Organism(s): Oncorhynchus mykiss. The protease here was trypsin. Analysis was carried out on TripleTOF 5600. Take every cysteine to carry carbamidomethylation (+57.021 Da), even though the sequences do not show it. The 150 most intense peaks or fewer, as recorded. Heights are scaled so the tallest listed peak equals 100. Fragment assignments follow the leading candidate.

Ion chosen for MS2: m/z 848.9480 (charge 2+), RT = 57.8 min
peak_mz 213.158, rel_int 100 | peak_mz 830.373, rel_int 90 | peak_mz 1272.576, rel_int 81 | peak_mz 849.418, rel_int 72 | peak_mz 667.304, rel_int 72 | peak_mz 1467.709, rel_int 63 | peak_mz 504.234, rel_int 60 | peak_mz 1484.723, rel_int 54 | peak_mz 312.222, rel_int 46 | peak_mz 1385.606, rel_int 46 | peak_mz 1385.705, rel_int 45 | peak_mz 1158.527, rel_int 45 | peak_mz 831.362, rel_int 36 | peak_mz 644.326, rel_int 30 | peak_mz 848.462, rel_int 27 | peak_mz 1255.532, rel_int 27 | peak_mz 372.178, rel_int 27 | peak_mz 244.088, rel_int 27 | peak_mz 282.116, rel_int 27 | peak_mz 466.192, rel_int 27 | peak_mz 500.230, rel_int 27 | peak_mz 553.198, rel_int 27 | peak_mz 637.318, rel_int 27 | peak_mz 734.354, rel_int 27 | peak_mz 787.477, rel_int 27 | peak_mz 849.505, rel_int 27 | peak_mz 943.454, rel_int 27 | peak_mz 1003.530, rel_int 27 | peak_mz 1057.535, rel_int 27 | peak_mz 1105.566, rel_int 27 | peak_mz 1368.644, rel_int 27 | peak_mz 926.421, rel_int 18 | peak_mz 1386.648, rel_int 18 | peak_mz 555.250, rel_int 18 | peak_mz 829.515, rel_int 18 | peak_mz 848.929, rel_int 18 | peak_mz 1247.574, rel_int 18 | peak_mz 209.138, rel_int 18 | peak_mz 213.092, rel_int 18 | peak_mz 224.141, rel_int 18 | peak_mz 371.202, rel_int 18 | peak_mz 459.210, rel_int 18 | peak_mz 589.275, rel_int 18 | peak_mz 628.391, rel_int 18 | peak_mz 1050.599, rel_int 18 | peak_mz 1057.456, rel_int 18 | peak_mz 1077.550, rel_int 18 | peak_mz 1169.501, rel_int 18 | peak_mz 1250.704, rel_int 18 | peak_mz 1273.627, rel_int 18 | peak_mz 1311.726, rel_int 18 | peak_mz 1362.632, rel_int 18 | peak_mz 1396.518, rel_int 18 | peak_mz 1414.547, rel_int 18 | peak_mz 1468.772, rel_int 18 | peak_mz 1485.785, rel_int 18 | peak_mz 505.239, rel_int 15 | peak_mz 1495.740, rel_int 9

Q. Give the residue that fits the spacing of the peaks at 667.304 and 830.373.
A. The separation is 163.069, consistent with tyrosine (Y) at residue mass 163.063.

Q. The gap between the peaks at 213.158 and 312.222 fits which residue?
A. The match is valine (V): gap 99.064, residue mass 99.068.

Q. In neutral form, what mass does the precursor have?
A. Multiplying (m/z − 1.00728) by 2 gives a neutral mass of 1695.881 Da.

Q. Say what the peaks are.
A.
504.234,y(4)
667.304,y(5) +Y
830.373,y(6) +Y
943.454,y(7) +L
1158.527,y(9) +TN
1272.576,y(10) +N
1484.723,y(12) +VL
213.158,b(2) +IV
312.222,b(3) +V
371.202,y(3)-H2O
372.178,y(3)-NH3
926.421,y(7)-NH3
1255.532,y(10)-NH3
1368.644,y(11)-NH3
1467.709,y(12)-NH3
734.354,y(12)-NH3 2+
505.239,y(4) isotope

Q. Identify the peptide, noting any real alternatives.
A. IVVLNTNLYYDQNK - very strong, 99%

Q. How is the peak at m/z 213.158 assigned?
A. m/z 213.158: b(2), the first 2 residues (IV), charge 1+.

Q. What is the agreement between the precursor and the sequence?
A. The mass error is -1.0 ppm, as the calculated m/z is 848.9489.

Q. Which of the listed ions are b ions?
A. b2 and b3.

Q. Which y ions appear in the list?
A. y4, y5, y6, y7, y9, y10 and y12.